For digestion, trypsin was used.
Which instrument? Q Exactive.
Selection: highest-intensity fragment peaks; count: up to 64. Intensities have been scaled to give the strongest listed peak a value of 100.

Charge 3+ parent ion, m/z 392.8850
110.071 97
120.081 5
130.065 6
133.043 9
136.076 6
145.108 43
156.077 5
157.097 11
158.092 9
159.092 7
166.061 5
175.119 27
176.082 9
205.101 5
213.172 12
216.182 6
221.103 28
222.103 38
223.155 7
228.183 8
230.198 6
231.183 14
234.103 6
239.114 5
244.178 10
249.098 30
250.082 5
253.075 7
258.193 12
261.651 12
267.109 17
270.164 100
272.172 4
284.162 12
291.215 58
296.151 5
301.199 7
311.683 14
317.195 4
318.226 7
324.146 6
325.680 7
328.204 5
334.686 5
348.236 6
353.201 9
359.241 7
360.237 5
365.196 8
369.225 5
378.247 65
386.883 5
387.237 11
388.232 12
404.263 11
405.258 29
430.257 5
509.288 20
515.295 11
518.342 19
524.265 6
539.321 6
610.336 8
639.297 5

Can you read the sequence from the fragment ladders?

The neutral mass is 1175.633 Da for the 3+ precursor at m/z 392.8850.

Beginning at water plus a proton (19.018), read the y ions from the C-terminus:
y1 291.215: +272.197 = K(+144.10)
y2 378.247: +87.032 = S
y3 509.288: +131.041 = M
y4 610.336: +101.048 = T
From the last y ion to the intact peptide (MH+): 566.30 = residues left unassigned

b series from the N-terminal end, starting value H+ (1.007):
b1 244.178: +243.171 = V with the terminal +144.10
b2 430.257: +186.079 = W

Across the two ladders, b 430.257 to the complement of y 610.336: 137.05 = H

The peptide comes out as (+144.10)-VWHTMSK(+144.10), calculated mass 1175.636 Da.

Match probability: 0.99
Peak identities: 110.071 [H immonium], 145.108 [tag ion], 159.092 [W immonium], 216.182 [a1], 244.178 [b1], 284.162 [b3++], 291.215 [y1], 325.680 [b4-H2O++], 334.686 [b4++], 360.237 [y2-H2O], 365.196 [y5-H2O++], 378.247 [y2], 386.883 [prec-H2O+++], 430.257 [b2], 509.288 [y3], 539.321 [a3], 610.336 [y4]